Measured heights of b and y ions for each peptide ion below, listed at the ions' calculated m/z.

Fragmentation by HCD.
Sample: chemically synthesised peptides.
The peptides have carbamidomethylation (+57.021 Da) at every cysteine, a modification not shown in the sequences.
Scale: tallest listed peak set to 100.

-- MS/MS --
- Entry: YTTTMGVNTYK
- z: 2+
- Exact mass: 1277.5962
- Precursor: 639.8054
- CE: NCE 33
peak_mz | relative abundance | Ion
:-: | :-: | :-:
147.113 | 14 | y1
265.118 | 48 | b2
310.176 | 18 | y2
406.702 | 4 | y7^2
411.224 | 15 | y3
457.226 | 2 | y8^2
467.214 | 3 | b4
525.267 | 33 | y4
624.335 | 11 | y5
681.357 | 100 | y6
812.397 | 73 | y7
913.445 | 57 | y8
1014.492 | 98 | y9
1115.540 | 24 | y10

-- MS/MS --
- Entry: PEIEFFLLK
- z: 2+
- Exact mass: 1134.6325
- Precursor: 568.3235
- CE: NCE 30
peak_mz | relative abundance | Ion
:-: | :-: | :-:
147.113 | 21 | y1
227.103 | 100 | b2
260.197 | 22 | y2
340.187 | 18 | b3
373.281 | 11 | y3
469.229 | 10 | b4
520.349 | 9 | y4
616.298 | 9 | b5
667.418 | 20 | y5
763.366 | 17 | b6
796.460 | 35 | y6
876.450 | 7 | b7
909.544 | 74 | y7
1038.587 | 49 | y8

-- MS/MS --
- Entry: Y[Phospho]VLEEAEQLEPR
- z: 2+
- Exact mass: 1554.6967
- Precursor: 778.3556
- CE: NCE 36
peak_mz | relative abundance | Ion
:-: | :-: | :-:
175.119 | 35 | y1
272.172 | 100 | y2
343.105 | 52 | b2
401.214 | 15 | y3
456.189 | 12 | b3
514.298 | 13 | y4
585.232 | 3 | b4
642.357 | 25 | y5
771.400 | 26 | y6
842.437 | 52 | y7
971.479 | 65 | y8
1100.522 | 58 | y9
1213.606 | 38 | y10

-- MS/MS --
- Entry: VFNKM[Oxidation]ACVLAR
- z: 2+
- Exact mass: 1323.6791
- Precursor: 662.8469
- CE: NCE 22
peak_mz | relative abundance | Ion
:-: | :-: | :-:
175.119 | 21 | y1
246.156 | 14 | y2
247.144 | 21 | b2
359.240 | 14 | y3
361.187 | 14 | b3
458.309 | 14 | y4
482.757 | 21 | y8^2
489.282 | 14 | b4
539.778 | 100 | y9^2
540.272 | 50 | b9^2
613.313 | 50 | y10^2
618.339 | 21 | y5
636.317 | 14 | b5
689.376 | 36 | y6
707.354 | 7 | b6
836.412 | 71 | y7
964.507 | 21 | y8
1078.550 | 21 | y9
1079.538 | 21 | b9
1150.575 | 14 | b10